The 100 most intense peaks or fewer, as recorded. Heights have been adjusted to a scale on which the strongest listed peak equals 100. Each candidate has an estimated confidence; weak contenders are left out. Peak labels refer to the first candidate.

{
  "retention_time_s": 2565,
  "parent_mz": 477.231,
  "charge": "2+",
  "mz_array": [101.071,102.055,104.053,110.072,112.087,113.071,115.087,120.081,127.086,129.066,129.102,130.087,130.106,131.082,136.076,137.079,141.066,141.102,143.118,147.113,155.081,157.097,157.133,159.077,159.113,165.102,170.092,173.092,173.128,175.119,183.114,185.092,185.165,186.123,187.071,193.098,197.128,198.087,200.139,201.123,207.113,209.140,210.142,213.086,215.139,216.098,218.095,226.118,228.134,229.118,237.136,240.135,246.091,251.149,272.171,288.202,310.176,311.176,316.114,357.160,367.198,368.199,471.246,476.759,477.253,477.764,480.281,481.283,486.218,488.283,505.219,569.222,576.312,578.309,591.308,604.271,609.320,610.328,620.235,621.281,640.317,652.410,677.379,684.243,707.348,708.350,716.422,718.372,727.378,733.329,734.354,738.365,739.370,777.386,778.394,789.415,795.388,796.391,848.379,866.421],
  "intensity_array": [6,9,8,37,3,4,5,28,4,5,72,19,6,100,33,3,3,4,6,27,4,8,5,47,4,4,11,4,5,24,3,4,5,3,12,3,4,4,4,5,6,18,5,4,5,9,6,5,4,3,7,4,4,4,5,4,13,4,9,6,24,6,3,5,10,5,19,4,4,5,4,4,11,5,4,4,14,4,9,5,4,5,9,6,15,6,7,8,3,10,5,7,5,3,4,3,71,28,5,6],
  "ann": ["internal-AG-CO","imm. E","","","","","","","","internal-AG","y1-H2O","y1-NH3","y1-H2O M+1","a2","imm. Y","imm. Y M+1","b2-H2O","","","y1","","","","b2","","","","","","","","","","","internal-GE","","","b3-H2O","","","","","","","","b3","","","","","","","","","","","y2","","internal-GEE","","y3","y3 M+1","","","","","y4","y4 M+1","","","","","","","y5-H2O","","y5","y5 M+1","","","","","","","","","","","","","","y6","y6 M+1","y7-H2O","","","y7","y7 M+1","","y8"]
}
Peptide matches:
1. SAGEELGYK 99%
Molecular formula: C41H64N10O16 | Calculated mass: 952.4502 Da | Stretches of unproven order: none

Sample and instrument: The sample comes from Dreissena rostriformis bugensis. Sample details: material: digestive gland. Peptides were produced with trypsin as the protease. Data were collected on Q Exactive HF-X.